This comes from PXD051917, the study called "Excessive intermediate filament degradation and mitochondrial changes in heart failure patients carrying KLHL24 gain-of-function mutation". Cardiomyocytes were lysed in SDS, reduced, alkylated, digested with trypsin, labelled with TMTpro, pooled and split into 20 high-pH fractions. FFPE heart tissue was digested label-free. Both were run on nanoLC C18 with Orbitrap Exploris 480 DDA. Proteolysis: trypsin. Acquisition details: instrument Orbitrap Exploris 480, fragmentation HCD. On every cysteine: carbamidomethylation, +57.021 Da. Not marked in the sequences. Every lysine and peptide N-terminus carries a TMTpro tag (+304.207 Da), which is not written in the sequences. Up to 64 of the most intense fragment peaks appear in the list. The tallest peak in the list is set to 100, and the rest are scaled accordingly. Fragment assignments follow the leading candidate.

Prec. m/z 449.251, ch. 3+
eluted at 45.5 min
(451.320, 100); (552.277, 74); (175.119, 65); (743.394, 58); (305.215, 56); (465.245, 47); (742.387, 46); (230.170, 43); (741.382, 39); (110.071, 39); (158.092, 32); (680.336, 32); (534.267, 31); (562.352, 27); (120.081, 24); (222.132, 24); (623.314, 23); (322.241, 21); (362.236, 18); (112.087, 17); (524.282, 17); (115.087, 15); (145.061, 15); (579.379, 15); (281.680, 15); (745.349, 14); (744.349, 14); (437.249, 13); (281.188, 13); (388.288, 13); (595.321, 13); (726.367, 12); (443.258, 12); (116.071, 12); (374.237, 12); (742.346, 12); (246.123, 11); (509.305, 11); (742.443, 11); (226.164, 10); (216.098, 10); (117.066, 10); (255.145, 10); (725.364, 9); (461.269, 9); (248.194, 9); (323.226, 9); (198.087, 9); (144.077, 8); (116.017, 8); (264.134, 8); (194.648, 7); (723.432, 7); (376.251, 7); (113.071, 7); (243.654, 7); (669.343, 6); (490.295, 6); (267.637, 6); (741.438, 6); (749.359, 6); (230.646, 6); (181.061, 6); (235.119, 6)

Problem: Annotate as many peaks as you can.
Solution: 451.32: y1 +K, 226.16: y1++, 579.38: y2 +Q, 723.43: y4 +GS, 465.25: b1 +C, 552.28: b2 +S, 623.31: b3 +A, 680.34: b4 +G, 562.35: y2-NH3, 281.68: y2-NH3++, 534.27: b2-H2O, 749.36: b5-H2O, 437.25: a1, 524.28: a2, 595.32: a3, 198.09: internal SAG-H2O, 216.10: internal SAG, 305.22: whole tag

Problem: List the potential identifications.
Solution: {"CSAGSQK": "99%"}